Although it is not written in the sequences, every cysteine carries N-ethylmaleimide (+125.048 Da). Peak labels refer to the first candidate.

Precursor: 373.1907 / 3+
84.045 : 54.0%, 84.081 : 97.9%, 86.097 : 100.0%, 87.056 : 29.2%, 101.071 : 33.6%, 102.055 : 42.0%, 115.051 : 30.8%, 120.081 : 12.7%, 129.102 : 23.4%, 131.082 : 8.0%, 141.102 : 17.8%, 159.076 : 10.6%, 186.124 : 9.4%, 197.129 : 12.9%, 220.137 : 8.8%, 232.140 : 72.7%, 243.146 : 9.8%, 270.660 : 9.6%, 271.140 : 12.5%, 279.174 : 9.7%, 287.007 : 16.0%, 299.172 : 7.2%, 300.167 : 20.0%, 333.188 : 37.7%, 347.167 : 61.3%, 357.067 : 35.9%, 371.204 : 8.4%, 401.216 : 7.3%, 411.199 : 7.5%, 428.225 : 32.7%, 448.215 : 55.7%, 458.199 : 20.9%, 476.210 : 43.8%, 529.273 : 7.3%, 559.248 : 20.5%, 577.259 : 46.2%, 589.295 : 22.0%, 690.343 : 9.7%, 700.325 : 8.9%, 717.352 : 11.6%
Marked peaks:
232.140  y2 +GR
347.167  y3 +D
589.295  y5 +EI
690.343  y6 +T
371.204  b2 +K(+114.04)Q
428.225  b3 +G
529.273  b4 +T
411.199  b3-NH3
84.045  imm. E-H2O
86.097  imm. L/I
101.071  imm. Q
102.055  imm. E
Call: K(+114.04)QGTEIDGR
Confidence: about even
Next best: K(+114.04)QGTIEDGR [about even]
The order of two neighbouring residues is in doubt.
Neutral mass: 1116.550 Da

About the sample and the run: Protein cleavage by trypsin. Mass spectrometer Q Exactive HF, fragmentation HCD.